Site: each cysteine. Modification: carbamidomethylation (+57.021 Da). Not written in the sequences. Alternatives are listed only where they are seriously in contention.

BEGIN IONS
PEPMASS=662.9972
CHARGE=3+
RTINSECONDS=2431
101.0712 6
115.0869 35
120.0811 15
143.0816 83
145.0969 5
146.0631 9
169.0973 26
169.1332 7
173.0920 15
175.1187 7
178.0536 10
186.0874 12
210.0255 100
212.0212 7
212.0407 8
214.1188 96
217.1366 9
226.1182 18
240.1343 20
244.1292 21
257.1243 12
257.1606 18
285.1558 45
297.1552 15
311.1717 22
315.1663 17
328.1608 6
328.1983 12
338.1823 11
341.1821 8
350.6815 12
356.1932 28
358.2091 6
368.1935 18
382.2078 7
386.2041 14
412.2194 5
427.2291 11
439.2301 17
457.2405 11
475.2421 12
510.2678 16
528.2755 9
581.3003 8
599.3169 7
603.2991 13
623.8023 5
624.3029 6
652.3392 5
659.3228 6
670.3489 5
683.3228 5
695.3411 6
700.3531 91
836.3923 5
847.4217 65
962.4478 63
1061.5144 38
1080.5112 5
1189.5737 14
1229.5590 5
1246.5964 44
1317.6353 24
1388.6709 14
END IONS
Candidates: {"AAAAAATAAAGQVDFPGAHYR": "firm"}
Elemental formula: C87H131N27O27
Precursor error: -0.5 ppm
Bond coverage: 18 of 20
Precursor neutral mass: 1985.970 Da
Identified fragments: 101.07: imm(Q), 115.09: a2, 120.08: imm(F), 143.08: b2, 145.10: internal-AT-CO, 173.09: internal-AT, 175.12: y1, 186.09: internal-GQ, 214.12: b3, 226.12: internal-PGA, 244.13: internal-AAT, 257.12: internal-AGQ, 257.16: a4, 285.16: b4, 315.17: internal-AAAT, 328.16: internal-AAGQ, 328.20: a5, 338.18: y2, 350.68: y6++, 356.19: b5, 427.23: b6, 475.24: y3, 510.27: b7-H2O, 528.28: b7, 581.30: b8-H2O, 599.32: b8, 603.30: y5, 623.80: y11++, 624.30: y11++ isotope, 652.34: b9-H2O, 659.32: y12++, 670.35: b9, 683.32: y6-NH3, 700.35: y6, 847.42: y7, 962.45: y8, 1061.51: y9, 1189.57: y10, 1229.56: y11-NH3, 1246.60: y11, 1317.64: y12, 1388.67: y13

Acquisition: The proteins were cleaved with trypsin. The instrument in this experiment was Q Exactive; ions were fragmented by HCD.